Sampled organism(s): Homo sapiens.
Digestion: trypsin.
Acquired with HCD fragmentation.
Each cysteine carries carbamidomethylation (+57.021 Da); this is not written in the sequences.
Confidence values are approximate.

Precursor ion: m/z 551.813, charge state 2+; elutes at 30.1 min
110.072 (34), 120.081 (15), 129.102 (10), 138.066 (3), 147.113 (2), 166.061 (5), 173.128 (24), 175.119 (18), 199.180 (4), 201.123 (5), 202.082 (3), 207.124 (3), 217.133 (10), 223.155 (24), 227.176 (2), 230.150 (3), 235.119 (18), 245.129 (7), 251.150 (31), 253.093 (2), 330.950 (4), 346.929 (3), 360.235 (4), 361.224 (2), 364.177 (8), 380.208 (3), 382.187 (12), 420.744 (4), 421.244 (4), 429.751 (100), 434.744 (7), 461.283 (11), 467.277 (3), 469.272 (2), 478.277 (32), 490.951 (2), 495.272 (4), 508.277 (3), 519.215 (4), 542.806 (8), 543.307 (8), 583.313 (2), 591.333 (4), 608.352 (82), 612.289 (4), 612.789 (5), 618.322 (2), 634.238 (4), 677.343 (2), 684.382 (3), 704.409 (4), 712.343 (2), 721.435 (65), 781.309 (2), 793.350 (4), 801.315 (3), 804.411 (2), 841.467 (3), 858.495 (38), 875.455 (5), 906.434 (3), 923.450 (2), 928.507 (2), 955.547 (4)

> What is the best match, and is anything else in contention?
{"FPHLFTGKR": "near certain"}

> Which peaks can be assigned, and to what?
immonium H = 110.072 | immonium F = 120.081 | y_1 = 175.119 | PH-CO internal = 207.124 | a_2 = 217.133 | HL-CO internal = 223.155 | PH internal = 235.119 | b_2 = 245.129 | HL internal = 251.150 | y_3 = 360.235 | y_6^2+ = 361.224 | b_3-H2O = 364.177 | b_3 = 382.187 | y_7-H2O^2+ = 420.744 | y_7-H2O^2+ 13C = 421.244 | y_7^2+ = 429.751 | y_4 = 461.283 | a_4 = 467.277 | y_8-H2O^2+ = 469.272 | y_8^2+ = 478.277 | b_4 = 495.272 | precursor-H2O^2+ = 542.806 | precursor-H2O^2+ 13C = 543.307 | y_5 = 608.352 | y_6-NH3 = 704.409 | y_6 = 721.435 | y_7-NH3 = 841.467 | y_7 = 858.495 | b_8 = 928.507 | y_8 = 955.547